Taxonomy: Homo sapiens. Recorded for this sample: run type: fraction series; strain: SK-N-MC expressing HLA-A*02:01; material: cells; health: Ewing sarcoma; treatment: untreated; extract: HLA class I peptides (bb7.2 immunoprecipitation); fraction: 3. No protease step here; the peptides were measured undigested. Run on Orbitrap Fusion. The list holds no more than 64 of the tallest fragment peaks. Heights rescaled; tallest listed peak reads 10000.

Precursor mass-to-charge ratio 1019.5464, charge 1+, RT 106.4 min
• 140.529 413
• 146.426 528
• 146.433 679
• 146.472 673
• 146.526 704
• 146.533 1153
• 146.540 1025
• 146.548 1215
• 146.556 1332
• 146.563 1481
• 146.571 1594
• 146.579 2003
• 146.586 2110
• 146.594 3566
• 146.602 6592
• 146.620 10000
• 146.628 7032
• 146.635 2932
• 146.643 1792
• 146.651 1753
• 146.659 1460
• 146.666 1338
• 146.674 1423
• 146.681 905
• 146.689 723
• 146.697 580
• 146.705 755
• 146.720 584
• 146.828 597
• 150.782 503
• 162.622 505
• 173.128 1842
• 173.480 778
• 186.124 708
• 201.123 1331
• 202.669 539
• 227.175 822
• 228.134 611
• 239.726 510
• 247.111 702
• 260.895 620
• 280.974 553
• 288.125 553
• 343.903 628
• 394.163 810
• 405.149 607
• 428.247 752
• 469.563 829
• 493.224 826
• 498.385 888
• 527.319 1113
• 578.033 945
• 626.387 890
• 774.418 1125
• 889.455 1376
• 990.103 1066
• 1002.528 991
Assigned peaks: 394.163 = y3, 493.224 = y4, 201.123 = b2, 428.247 = b4, 527.319 = b5, 626.387 = b6, 173.128 = a2, 1002.528 = prec-NH3
Peptide call: SLLNVVM[Oxidation]DL
P(correct): 90%
Close rivals: none
Modified residues: oxidation on M7; Precursor error: +2.2 ppm; Species: Homo sapiens; Neutral mass: 1018.539 Da; Order not shown by the fragments: S1-L2, L3-N4, M7-L9